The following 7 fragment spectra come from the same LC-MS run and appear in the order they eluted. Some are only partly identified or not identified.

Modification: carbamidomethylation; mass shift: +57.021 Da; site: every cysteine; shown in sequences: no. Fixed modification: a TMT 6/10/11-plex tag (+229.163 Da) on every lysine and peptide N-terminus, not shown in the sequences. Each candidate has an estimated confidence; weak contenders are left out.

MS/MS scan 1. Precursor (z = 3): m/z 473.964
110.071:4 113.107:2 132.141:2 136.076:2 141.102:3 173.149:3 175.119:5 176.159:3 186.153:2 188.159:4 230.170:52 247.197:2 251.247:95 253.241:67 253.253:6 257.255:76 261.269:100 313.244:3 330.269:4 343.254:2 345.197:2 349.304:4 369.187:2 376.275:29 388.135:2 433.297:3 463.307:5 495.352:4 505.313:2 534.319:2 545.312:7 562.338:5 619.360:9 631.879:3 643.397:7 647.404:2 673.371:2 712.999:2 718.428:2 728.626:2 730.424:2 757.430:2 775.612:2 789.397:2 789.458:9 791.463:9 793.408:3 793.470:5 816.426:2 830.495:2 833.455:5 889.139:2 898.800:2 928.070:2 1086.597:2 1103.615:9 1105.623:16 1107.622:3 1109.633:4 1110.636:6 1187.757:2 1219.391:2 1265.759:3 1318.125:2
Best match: KVDGGEK, highly likely
Identified fragments:
376.275 y(1)
505.313 y(2)
562.338 y(3)
619.360 y(4)
833.455 y(6)
545.312 y(3)-NH3
816.426 y(6)-NH3
230.170 tag ion

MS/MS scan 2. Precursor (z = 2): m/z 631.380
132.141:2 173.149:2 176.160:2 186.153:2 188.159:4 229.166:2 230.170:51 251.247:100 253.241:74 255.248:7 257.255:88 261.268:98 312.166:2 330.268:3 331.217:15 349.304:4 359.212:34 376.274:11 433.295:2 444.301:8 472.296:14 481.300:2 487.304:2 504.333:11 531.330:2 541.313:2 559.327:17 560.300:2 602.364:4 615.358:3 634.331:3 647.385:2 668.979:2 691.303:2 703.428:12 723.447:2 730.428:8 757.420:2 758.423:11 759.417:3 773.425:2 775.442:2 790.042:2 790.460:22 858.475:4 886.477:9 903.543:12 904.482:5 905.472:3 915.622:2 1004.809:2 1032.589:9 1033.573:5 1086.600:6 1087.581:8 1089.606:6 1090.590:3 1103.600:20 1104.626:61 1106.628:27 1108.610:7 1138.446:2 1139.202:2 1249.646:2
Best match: EISAQQK, about even
Identified fragments:
376.274 y(1)
504.333 y(2)
703.428 y(4)
790.460 y(5)
903.543 y(6)
359.212 b(1)
472.296 b(2)
559.327 b(3)
758.423 b(5)
886.477 b(6)
487.304 y(2)-NH3
615.358 y(3)-NH3
541.313 b(3)-H2O
331.217 a(1)
444.301 a(2)
531.330 a(3)
730.428 a(5)
230.170 tag ion

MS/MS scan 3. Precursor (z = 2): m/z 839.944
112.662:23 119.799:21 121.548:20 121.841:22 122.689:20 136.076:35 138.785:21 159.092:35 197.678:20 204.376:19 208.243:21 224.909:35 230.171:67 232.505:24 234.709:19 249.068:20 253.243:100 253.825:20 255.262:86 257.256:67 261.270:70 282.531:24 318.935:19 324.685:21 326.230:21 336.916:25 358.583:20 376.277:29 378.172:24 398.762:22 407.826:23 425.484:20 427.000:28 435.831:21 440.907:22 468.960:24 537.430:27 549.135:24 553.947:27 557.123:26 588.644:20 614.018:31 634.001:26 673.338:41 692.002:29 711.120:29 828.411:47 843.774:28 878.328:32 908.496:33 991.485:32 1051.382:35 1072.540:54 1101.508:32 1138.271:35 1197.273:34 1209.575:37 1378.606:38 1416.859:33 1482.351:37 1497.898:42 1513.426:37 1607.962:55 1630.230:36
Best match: no confident match

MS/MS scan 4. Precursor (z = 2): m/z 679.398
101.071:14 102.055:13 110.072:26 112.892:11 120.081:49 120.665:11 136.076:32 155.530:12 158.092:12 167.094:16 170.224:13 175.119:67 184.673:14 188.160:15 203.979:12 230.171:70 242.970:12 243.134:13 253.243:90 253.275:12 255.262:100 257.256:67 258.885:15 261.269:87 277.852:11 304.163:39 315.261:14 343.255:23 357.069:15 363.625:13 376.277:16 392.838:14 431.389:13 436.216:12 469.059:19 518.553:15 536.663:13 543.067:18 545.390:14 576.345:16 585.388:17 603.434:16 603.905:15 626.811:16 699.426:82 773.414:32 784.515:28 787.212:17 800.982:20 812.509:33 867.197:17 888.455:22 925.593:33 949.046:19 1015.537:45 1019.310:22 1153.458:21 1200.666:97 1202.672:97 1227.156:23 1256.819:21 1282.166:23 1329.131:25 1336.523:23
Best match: LLENLLEER, highly likely
Identified fragments:
175.119 y(1)
304.163 y(2)
773.414 y(6)
1015.537 y(8)
343.255 b(1)
585.388 b(3)
699.426 b(4)
812.509 b(5)
925.593 b(6)
158.092 y(1)-NH3
315.261 a(1)
784.515 a(5)
102.055 imm E
230.171 tag ion

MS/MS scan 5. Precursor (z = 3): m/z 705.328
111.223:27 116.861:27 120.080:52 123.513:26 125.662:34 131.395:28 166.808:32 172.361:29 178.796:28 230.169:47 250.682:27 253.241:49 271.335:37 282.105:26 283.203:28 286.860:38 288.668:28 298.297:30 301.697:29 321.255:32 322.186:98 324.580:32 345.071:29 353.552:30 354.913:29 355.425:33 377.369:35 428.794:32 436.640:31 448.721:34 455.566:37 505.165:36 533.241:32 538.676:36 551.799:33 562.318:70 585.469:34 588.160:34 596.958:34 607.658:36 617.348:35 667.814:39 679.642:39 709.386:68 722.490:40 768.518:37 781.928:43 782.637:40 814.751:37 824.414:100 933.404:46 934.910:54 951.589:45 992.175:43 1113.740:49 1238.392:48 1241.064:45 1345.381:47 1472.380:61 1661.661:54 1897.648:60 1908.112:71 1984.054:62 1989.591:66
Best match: FNAFDELDGEFYDFR, more likely than not
Identified fragments:
322.186 y(2)
933.404 y(7)
562.318 b(3)
709.386 b(4)
824.414 b(5)
120.080 imm F
230.169 tag ion

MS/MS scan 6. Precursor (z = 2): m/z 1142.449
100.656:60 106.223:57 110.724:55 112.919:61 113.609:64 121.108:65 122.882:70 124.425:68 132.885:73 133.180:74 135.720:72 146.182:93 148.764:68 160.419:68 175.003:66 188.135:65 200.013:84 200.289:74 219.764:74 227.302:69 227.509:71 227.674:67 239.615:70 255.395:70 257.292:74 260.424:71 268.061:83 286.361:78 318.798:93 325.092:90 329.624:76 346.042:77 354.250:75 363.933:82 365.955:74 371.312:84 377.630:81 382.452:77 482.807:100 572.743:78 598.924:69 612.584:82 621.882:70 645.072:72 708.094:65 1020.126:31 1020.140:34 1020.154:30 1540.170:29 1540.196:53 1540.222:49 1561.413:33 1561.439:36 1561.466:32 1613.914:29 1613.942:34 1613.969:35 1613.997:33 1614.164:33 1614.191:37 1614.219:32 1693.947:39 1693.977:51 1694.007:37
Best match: no confident match

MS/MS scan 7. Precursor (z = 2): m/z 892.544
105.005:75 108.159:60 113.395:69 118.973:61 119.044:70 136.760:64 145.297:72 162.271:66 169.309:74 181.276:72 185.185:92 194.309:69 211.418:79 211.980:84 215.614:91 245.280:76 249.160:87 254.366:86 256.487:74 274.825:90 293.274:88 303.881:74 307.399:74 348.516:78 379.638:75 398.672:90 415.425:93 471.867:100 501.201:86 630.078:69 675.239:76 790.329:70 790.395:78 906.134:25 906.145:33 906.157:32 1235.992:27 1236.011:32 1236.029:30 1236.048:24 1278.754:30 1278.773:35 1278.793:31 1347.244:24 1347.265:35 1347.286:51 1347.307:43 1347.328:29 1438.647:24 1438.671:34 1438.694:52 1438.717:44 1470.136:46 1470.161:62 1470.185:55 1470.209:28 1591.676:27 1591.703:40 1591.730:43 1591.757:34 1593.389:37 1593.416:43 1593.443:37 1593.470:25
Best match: none found

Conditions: Taxonomy: Mytilus galloprovincialis. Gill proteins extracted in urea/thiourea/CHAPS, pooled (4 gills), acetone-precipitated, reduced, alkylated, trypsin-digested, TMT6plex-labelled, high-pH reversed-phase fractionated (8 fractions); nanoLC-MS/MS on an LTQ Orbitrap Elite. Protease: trypsin. The mass spectrometer was LTQ Orbitrap Elite.